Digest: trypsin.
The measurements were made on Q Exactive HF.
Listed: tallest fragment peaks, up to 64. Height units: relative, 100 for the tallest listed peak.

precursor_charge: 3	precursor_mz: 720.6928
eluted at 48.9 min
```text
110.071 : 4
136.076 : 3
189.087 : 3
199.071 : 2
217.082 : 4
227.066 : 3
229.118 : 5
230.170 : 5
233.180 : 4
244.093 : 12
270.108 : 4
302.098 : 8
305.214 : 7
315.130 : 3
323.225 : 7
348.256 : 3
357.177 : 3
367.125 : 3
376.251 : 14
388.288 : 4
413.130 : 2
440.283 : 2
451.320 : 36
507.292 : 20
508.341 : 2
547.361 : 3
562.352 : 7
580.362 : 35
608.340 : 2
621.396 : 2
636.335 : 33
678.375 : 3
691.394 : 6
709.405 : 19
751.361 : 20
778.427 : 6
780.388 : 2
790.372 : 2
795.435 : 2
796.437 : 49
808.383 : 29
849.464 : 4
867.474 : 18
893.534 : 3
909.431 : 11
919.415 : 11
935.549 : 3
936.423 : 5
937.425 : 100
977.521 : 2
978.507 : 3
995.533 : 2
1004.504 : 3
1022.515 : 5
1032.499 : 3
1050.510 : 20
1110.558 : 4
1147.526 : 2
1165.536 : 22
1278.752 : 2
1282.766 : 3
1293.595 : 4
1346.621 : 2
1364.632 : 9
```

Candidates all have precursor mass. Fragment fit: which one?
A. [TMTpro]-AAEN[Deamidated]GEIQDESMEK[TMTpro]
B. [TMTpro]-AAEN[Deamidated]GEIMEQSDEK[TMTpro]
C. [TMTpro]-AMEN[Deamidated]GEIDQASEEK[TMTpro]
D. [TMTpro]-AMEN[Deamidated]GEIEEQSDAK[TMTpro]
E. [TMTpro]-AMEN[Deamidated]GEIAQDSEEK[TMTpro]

The peptide is [TMTpro]-AMEN[Deamidated]GEIDQASEEK[TMTpro] (C). A count of matched b and y ions gives 3 for A, 3 for B, 17 for C, 9 for D and 13 for E.

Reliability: firm, 99%
Peak assignments:
451.320	y1
580.362	y2
709.405	y3
796.437	y4
867.474	y5
995.533	y6
1110.558	y7
376.251	b1
507.292	b2
636.335	b3
751.361	b4
808.383	b5
937.425	b6
1050.510	b7
1165.536	b8
1293.595	b9
1364.632	b10
562.352	y2-H2O
691.394	y3-H2O
778.427	y4-H2O
849.464	y5-H2O
977.521	y6-H2O
978.507	y6-NH3
790.372	b5-H2O
919.415	b6-H2O
1032.499	b7-H2O
1147.526	b8-H2O
1346.621	b10-H2O
348.256	a1
608.340	a3
780.388	a5
909.431	a6
1022.515	a7
189.087	int(SE-CO)
199.071	int(SE-H2O)
217.082	int(SE)
229.118	int(ID)
244.093	int(DQ)
302.098	int(EN[Deamidated]G)
315.130	int(DQA)
357.177	int(IDQ)
305.214	intact tag